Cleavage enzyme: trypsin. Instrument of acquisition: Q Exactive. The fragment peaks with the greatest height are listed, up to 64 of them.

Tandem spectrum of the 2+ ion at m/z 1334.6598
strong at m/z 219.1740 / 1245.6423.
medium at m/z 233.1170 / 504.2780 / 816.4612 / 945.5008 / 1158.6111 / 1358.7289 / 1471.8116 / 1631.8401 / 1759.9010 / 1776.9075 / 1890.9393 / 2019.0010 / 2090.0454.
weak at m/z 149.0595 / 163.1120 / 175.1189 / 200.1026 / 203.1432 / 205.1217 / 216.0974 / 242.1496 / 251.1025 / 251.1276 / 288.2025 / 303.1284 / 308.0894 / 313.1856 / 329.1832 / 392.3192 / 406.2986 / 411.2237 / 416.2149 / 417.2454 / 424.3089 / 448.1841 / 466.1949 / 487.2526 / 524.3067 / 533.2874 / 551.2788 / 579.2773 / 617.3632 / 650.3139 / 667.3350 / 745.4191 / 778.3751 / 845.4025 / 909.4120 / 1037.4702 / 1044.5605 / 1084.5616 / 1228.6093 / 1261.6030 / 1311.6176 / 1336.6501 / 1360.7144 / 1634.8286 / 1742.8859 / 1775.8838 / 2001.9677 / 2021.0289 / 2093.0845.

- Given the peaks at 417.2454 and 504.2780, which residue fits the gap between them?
  Taking the difference yields 87.0326, in agreement with serine (S), residue mass 87.0320.

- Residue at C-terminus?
  R, that is, arginine.

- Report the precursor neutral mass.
  In daltons, 2667.305, from (m/z − 1.00728) × 2.

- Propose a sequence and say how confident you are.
  - YSSQLAQMQC(cam)LISNVEAQLSEIR (firm, 99%)

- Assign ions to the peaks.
  1245.6423: y11 | 1631.8401: y14 | 1890.9393: y16 | 945.5008: y8 | 1358.7289: y12 | 2090.0454: y18 | 816.4612: y7 | 1158.6111: y10 | 1471.8116: y13 | 504.2780: y4 | 1759.9010: y15 | 2019.0010: y17 | 617.3632: y5 | 1044.5605: y9 | 1742.8859: y15-NH3 | 288.2025: y2 | 175.1189: y1 | 745.4191: y6 | 579.2773: b5 | 650.3139: b6 | 778.3751: b7 | 909.4120: b8 | 2001.9677: y17-NH3 | 1228.6093: y11-NH3 | 417.2454: y3 | 416.2149: int. SSQL | 251.1025: b2 | 216.0974: int. SQ | 1037.4702: b9 | 487.2526: y4-NH3 | 551.2788: a5 | 466.1949: b4 | 313.1856: int. QLA | 200.1026: int. AQ | 242.1496: int. QL | 303.1284: int. SSQ | 329.1832: int. SQL | 448.1841: b4-H2O

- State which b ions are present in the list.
  b2, b4, b5, b6, b7, b8 and b9.

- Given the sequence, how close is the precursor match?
  +2.0 ppm, based on a calculated m/z of 1334.6571.

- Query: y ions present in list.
  y1, y2, y3, y4, y5, y6, y7, y8, y9, y10, y11, y12, y13, y14, y15, y16, y17 and y18.